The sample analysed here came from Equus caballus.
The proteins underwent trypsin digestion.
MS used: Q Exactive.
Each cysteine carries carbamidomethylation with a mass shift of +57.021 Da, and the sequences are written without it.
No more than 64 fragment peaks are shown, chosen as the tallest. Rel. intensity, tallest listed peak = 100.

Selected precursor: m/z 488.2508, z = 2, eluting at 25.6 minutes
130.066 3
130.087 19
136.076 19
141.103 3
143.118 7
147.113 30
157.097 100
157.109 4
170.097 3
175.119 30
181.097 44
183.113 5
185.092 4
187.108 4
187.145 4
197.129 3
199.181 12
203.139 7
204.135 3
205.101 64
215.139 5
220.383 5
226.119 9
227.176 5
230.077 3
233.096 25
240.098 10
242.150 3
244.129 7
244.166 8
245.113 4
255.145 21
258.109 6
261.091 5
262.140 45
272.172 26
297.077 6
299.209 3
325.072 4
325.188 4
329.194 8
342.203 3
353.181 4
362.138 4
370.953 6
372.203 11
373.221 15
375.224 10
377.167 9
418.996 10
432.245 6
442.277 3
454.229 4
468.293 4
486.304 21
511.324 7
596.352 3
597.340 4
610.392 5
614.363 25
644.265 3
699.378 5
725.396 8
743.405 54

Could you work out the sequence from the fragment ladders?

The neutral mass calculated from the precursor m/z 488.2508 and charge 2+ is 974.487 Da.

y fragments, read from the C-terminus, starting with one water and one proton (19.018):
y1 175.119: +156.101 = R
y2 272.172: +97.053 = P
y3 373.221: +101.049 = T
y4 486.304: +113.083 = L/I
y5 614.363: +128.059 = Q
y6 743.405: +129.042 = E
Delta mass, final y ion to intact peptide (MH+): 232.09 = a gap consistent with M + T

b fragments, read from the N-terminus, starting with one proton (1.007):
b2 233.096: +232.089 = a gap consistent with M + T
b3 362.138: +129.042 = E

These steps get as far as [232.089]EQLTPR, leaving the gaps open. Any L could be I.

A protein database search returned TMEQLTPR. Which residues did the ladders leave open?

The gap of 232.089 is TM, calculated 232.088.
Calculated mass 974.486 Da; observed 974.487 Da.

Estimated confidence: 0.99
Identified fragments: 157.109 y1-18, 175.119 y1, 205.101 a2, 233.096 b2, 255.145 y2-17, 272.172 y2, 362.138 b3, 372.203 y6(2+), 373.221 y3, 468.293 y4-18, 486.304 y4, 596.352 y5-18, 597.340 y5-17, 614.363 y5, 725.396 y6-18, 743.405 y6